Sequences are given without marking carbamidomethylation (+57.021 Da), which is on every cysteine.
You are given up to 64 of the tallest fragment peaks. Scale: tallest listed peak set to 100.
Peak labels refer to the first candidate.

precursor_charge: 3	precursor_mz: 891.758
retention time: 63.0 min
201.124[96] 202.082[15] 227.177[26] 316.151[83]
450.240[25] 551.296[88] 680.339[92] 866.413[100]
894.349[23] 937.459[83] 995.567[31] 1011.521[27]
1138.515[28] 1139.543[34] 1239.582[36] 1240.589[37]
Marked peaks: 201.124 -> b2 | 202.082 -> int NS | 316.151 -> b3 | 450.240 -> y3 | 551.296 -> y4 | 680.339 -> y5 | 866.413 -> y6 | 937.459 -> y7 | 1138.515 -> y9 | 1239.582 -> y10 | 1240.589 -> y10 M+1
Candidate: SLDIFTVGGSGDGEVTNSAWETFQR
Chance of being right: 90%
Molecular formula: C116H173N31O42 | Monoisotopic mass: 2672.2354 Da | Explained intensity: 83% | Bond coverage: 9 of 24 | Organism: Mus musculus | Measured neutral mass: 2672.252 Da | Order taken from the database: S1-L2, I4-V15, N17-S18, F23-R25

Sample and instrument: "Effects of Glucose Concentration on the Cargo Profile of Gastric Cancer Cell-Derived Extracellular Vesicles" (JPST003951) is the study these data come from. Species of origin: Mus musculus. Experimental condition: strain: GAN-KP gastric cancer cells; material: extracellular vesicles from conditioned medium. The peptides result from digestion with trypsin. MS instrument: Q Exactive.